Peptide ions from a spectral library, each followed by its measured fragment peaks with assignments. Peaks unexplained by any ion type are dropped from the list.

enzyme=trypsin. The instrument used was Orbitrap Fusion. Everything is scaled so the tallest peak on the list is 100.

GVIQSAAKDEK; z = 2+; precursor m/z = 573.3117
129.101 83 a(2)
130.085 13 y(1)-NH3
147.112 26 y(1)
157.096 26 b(2)
242.148 35 internal IQ
258.143 53 y(2)-H2O
270.180 30 b(3)
276.153 61 y(2)
391.179 13 y(3)
429.717 18 y(8)-H2O++
430.213 19 y(8)-NH3++
438.723 17 y(8)++
486.262 18 y(9)-H2O++
495.263 89 y(9)++
556.310 9 b(6)
590.309 19 y(5)
748.377 100 y(7)
858.426 12 y(8)-H2O
859.406 40 y(8)-NH3
870.461 55 b(9)
876.432 52 y(8)
989.516 14 y(9)
990.518 17 y(9) M+1
999.492 11 b(10)
Reliability: secure

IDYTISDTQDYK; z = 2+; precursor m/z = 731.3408
129.102 55 y(1)-H2O
130.086 7 y(1)-NH3
136.075 63 imm. Y
147.113 21 y(1)
187.143 7 internal TI-CO
201.123 23 a(2)
215.138 11 internal TI
229.118 25 b(2)
237.123 10 internal YT-CO
247.107 12 internal YT-H2O
265.118 14 internal YT
310.176 14 y(2)
392.180 11 b(3)
475.220 31 b(4)-H2O
493.227 13 b(4)
608.289 9 y(10)-H2O++
654.310 15 y(5)
769.347 19 y(6)
856.371 100 y(7)
969.453 62 y(8)
1070.501 26 y(9)
1233.569 18 y(10)
1348.596 14 y(11)
Reliability: secure

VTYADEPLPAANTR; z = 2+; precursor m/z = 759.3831
136.075 25 imm. Y
173.128 7 a(2)
175.118 4 y(1)
183.114 3 b(2)-H2O
201.122 8 b(2)
207.112 6 internal YA-CO
235.108 5 internal YA
237.123 5 internal TY-CO
245.076 4 internal DE
265.118 5 internal TY
316.116 4 internal ADE
336.152 3 internal TYA
346.176 17 b(3)-H2O
350.135 8 internal YAD
364.187 4 b(3)
390.212 4 y(3)
435.222 6 b(4)
451.181 3 internal TYAD
550.255 4 b(5)
629.335 42 y(6)
659.315 4 y(12)++
661.287 5 b(6)-H2O
679.297 4 b(6)
742.412 4 y(7)
839.473 100 y(8)
950.496 4 y(9)-H2O
968.513 18 y(9)
1083.542 28 y(10)
1154.575 13 y(11)
1317.642 7 y(12)
Reliability: secure

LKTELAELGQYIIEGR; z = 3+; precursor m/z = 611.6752
175.118 4 y(1)
186.086 9 internal GQ
201.086 4 internal AE
215.138 4 internal EL-CO
231.097 5 internal TE
232.139 24 y(2)
237.636 3 y(4)++
242.185 6 b(2)
243.133 4 internal EL
249.159 10 internal YI-CO
277.154 5 internal YI
294.179 4 y(5)++
299.171 7 internal LGQ
314.170 4 internal ELA
344.180 5 internal TEL
349.150 4 internal GQY
361.182 31 y(3)
375.710 3 y(6)++
393.223 4 b(7)++
415.218 3 internal TELA
427.257 3 internal LAEL
430.735 8 y(7)-H2O++
462.236 3 internal LGQY
472.276 4 b(4)
474.267 100 y(4)
585.360 7 b(5)
587.351 77 y(5)
623.838 4 b(11)++
656.396 9 b(6)
750.415 81 y(6)
767.431 6 b(7)-H2O
785.440 35 b(7)
861.449 6 y(7)-NH3
878.473 13 y(7)
880.505 4 b(8)-H2O
898.522 13 b(8)
918.468 11 y(8)-NH3
935.494 31 y(8)
955.545 11 b(9)
1048.580 6 y(9)
1065.589 3 b(10)-H2O
1083.604 24 b(10)
1246.667 14 b(11)
Reliability: secure

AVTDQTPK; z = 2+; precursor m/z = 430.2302
129.102 29 y(1)-H2O
130.086 11 y(1)-NH3
143.118 100 a(2)
147.113 20 y(1)
171.113 27 b(2)
201.123 2 internal VT
212.103 2 internal QT-H2O
217.082 3 internal TD
226.155 5 y(2)-H2O
230.113 2 internal QT
244.165 35 y(2)
336.172 2 y(6)-H2O++
345.139 3 internal TDQ
345.214 6 y(3)
385.703 7 y(7)-H2O++
421.226 9 prec-H2O++
446.188 8 internal TDQT
455.261 4 y(4)-H2O
456.247 5 y(4)-NH3
473.272 13 y(4)
588.299 12 y(5)
671.335 7 y(6)-H2O
689.346 83 y(6)
Reliability: secure

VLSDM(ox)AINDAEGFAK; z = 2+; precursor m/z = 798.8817
147.112 10 y(1)
185.165 59 a(2)
213.160 34 b(2)
218.150 19 y(2)
263.070 7 internal DM(ox)
300.192 8 b(3)
332.164 4 internal M(ox)AI
334.106 5 internal DM(ox)A
350.102 16 internal SDM(ox)
365.218 5 y(3)
397.207 4 b(4)-H2O
415.217 8 b(4)
421.139 19 internal SDM(ox)A
422.240 27 y(4)
463.186 4 internal LSDM(ox)
498.253 4 b(5)-CH4SO
551.282 14 y(5)
559.779 5 y(11)-CH4SO++
562.253 4 b(5)
569.293 6 b(6)-CH4SO
591.776 11 y(11)++
605.293 5 y(6)-NH3
615.278 5 b(6)-H2O
622.320 20 y(6)
633.291 11 b(6)
660.808 9 y(13)-CH4SO++
682.373 4 b(7)-CH4SO
692.808 7 y(13)++
737.347 21 y(7)
746.373 5 b(7)
749.351 8 y(14)++
766.884 19 prec-CH4SO++
789.878 13 prec-H2O++
834.363 6 y(8)-NH3
851.389 100 y(8)
964.471 58 y(9)
1035.508 52 y(10)
1118.543 7 y(11)-CH4SO
1182.542 13 y(11)
1233.571 5 y(12)-CH4SO
1297.568 13 y(12)
1320.599 15 y(13)-CH4SO
1384.600 36 y(13)
Reliability: secure